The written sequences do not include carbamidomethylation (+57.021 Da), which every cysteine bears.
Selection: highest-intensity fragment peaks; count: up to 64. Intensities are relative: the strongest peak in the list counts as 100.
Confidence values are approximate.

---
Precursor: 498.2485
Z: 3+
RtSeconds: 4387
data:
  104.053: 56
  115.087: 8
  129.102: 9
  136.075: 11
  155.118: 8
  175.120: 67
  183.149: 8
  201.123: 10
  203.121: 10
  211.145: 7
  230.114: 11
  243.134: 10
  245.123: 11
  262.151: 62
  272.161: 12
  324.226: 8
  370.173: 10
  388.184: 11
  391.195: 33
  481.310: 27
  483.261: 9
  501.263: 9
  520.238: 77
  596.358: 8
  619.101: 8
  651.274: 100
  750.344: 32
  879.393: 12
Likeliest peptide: TQSALLEVMEESR
Conf.: 99%
Not ruled out: none in contention
Mods: none
Chemical formula: C61H105N17O24S
Theoretical neutral mass: 1491.7239 Da
Intensity explained: 81%
Bond coverage: 10 of 12
Stretches of unproven order: T1-Q2, S3-A4
Marked peaks: 104.053: imm M, 175.120: y1, 230.114: b2, 243.134: int LE, 245.123: y2-NH3, 262.151: y2, 272.161: int SAL, 370.173: b4-H2O, 388.184: b4, 391.195: y3, 483.261: b5-H2O, 501.263: b5, 520.238: y4, 651.274: y5, 750.344: y6, 879.393: y7

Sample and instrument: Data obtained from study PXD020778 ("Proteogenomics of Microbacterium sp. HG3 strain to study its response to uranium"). Biological source: Microbacterium sp. Sample conditions: strain: HG3. Protease for the digest: trypsin. The instrument was Q Exactive HF.